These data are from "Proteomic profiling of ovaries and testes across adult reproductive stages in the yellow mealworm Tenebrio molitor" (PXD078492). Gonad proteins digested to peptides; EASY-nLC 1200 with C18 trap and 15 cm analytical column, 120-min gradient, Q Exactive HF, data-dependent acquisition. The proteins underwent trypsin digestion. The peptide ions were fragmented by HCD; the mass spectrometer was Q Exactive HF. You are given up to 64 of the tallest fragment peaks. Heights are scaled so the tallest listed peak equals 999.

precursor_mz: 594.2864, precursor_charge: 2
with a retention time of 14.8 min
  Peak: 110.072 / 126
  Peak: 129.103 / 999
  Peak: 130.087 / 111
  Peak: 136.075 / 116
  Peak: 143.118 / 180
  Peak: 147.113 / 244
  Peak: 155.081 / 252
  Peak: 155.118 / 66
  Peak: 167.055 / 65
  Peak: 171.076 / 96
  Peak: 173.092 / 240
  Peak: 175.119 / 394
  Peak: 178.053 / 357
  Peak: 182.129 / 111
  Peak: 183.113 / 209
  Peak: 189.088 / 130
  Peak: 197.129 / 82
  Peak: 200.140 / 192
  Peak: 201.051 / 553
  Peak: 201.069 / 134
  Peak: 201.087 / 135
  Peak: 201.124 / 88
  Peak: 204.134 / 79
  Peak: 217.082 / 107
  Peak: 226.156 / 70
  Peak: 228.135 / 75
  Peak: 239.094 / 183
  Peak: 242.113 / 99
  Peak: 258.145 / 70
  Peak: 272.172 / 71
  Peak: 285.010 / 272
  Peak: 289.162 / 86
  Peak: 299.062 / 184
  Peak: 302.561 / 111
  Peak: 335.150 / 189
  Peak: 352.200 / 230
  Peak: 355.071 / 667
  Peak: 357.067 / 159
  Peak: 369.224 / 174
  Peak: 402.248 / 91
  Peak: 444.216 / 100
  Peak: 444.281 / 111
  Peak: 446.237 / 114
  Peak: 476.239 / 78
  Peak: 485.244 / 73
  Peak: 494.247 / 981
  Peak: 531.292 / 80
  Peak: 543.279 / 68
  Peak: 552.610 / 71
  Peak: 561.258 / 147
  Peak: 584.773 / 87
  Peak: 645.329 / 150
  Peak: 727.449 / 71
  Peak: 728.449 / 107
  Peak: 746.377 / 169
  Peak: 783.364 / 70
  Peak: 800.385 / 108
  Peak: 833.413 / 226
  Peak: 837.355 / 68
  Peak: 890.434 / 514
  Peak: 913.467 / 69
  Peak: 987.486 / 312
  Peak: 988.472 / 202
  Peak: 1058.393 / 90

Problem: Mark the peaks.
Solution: 175.119 y1 +R, 289.162 y2 +N, 402.248 y3 +I, 531.292 y4 +E, 645.329 y5 +N, 746.377 y6 +T, 833.413 y7 +S, 890.434 y8 +G, 987.486 y9 +P, 494.247 y9^2+, 201.087 b2 +AE, 485.244 y9-18^2+, 173.092 a2, 242.113 internal PGS

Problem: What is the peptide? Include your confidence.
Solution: AEPGSTNEINR
Confidence in the match: 99%

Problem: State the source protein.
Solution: Testin (GEV33_012020, A0A8J6HAL3), residues 447 to 457; number of other genes with the same peptide: 1.